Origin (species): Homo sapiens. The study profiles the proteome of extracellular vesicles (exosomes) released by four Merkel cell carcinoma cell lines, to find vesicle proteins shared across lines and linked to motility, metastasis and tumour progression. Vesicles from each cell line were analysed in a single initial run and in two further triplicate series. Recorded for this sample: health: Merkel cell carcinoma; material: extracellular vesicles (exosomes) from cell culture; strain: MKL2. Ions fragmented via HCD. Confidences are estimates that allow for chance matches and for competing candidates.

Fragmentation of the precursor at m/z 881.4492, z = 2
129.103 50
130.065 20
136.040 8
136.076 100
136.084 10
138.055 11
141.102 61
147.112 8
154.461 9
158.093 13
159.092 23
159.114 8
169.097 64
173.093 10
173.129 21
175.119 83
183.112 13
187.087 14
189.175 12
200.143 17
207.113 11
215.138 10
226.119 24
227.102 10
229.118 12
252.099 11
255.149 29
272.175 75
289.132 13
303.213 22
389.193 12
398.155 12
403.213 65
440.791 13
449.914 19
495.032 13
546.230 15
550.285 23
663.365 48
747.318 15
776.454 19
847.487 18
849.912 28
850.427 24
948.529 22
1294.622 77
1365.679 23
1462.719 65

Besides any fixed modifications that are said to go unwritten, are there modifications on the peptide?
Yes. Reportable: carbamidomethylation on C6.

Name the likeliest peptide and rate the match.
WLPAGC[+57.0215]ETAILFPMR
Confidence: 99%
Not ruled out: none

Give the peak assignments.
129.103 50 none
130.065 20 none
136.040 8 none
136.076 100 none
136.084 10 none
138.055 11 none
141.102 61 internal-PA-CO
147.112 8 none
154.461 9 none
158.093 13 y1-NH3
159.092 23 immonium W
159.114 8 none
169.097 64 internal-PA
173.093 10 internal-TA
173.129 21 none
175.119 83 y1
183.112 13 none
187.087 14 none
189.175 12 none
200.143 17 none
207.113 11 none
215.138 10 none
226.119 24 internal-PAG
227.102 10 none
229.118 12 none
252.099 11 none
255.149 29 none
272.175 75 a2
289.132 13 y2-NH3
303.213 22 none
389.193 12 none
398.155 12 none
403.213 65 y3
440.791 13 none
449.914 19 none
495.032 13 none
546.230 15 none
550.285 23 y4
663.365 48 y5
747.318 15 none
776.454 19 y6
847.487 18 y7
849.912 28 none
850.427 24 none
948.529 22 y8
1294.622 77 y11
1365.679 23 y12
1462.719 65 y13

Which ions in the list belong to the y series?
y1, y3, y4, y5, y6, y7, y8, y11, y12 and y13.

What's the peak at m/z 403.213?
The identity of the m/z 403.213 peak is y3: the last 3 residues (PMR), charge 1+.

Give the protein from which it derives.
Pentraxin-related protein PTX3 (PTX3, P26022), residues 174 to 188.